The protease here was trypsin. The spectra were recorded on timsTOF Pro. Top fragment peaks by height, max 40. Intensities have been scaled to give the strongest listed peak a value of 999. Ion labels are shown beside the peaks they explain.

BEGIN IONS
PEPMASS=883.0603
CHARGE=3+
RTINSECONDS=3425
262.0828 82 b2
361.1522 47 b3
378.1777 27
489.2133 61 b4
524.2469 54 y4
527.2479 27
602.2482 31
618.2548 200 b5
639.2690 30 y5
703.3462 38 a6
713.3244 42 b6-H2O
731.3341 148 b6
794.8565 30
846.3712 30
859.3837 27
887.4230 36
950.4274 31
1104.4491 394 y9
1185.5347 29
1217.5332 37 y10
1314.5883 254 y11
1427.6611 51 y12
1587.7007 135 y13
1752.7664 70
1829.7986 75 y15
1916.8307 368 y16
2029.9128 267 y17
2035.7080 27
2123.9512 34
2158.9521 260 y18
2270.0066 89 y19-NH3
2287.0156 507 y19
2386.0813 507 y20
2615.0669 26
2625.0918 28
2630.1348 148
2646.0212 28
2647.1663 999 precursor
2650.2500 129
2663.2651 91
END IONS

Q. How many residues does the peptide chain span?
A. Number of residues: 22.

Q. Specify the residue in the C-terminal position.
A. Arginine, written R.

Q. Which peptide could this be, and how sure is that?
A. TC[Carbamidomethyl]VQEISNQC[Carbamidomethyl]LPLPC[Carbamidomethyl]HADGYER
Certainty: almost certain, 99%

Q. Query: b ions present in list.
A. b2, b3, b4, b5 and b6.

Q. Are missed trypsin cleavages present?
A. Missed sites: 0.